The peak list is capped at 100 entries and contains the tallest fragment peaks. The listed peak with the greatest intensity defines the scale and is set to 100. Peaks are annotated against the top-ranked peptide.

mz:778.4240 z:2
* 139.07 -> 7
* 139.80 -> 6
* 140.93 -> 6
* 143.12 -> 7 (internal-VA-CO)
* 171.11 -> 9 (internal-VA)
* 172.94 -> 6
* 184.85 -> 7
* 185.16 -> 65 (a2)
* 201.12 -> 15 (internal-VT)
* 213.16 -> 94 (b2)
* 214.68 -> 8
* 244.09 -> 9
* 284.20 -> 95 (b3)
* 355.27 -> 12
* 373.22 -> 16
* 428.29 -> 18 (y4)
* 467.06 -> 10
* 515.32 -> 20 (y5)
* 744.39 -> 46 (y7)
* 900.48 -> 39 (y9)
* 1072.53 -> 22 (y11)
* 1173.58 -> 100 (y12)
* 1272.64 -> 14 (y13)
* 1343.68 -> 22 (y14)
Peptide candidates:
* IVAVTGDGVNDSPALK 99%
Precursor error: +5.2 ppm
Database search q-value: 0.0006
Residues whose order the peaks leave open: I1-V2, G6-D7, G8-V9, N10-D11, P13-K16

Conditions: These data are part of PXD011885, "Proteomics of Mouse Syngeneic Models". The sample derives from Mus musculus. Experimental condition: strain: F9; tumor type: teratocarcinoma; extract: membrane-enriched fraction. The protein sample was treated with trypsin for digestion. Which instrument and fragmentation? Q Exactive and HCD.